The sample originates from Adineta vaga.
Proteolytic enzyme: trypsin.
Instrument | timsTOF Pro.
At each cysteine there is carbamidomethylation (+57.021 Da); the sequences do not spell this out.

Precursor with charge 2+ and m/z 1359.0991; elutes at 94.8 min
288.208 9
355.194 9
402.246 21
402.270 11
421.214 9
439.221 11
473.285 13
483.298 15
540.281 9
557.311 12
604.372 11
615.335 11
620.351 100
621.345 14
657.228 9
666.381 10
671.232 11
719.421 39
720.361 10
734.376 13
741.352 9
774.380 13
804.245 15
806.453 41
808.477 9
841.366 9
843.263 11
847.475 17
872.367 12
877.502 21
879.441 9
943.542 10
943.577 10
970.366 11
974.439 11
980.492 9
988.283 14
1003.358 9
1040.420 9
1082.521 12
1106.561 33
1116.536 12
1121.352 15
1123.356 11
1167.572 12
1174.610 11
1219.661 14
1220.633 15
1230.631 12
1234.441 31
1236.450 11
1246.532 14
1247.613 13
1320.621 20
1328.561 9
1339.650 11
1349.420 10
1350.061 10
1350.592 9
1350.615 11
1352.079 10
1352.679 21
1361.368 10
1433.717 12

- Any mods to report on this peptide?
  Nope.

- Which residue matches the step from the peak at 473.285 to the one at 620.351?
  The step is 147.066; phenylalanine (F) has residue mass 147.068 and matches it.

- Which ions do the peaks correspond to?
  620.351 -> y5, 806.453 -> y7, 719.421 -> y6, 1106.561 -> y10, 1234.441 -> b10, 877.502 -> y8, 402.246 -> y3, 1121.352 -> b9, 804.245 -> b6, 1219.661 -> y11, 473.285 -> y4, 288.208 -> y2, 1350.592 -> parent-NH3++

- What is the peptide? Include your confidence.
  YSCYDDMADLTYLNDASVFANLR 0.99

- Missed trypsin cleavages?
  No, none.

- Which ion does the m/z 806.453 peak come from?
  The peak at m/z 806.453 is assigned to y7, which represents the last 7 residues (SVFANLR), charge 1+.

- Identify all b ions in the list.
  b6, b9 and b10.

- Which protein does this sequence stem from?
  Myosin heavy chain (QVE165_LOCUS18469, A0A814LPC1, Adineta steineri), residues 90 to 112; number of other genes with the same peptide: 12.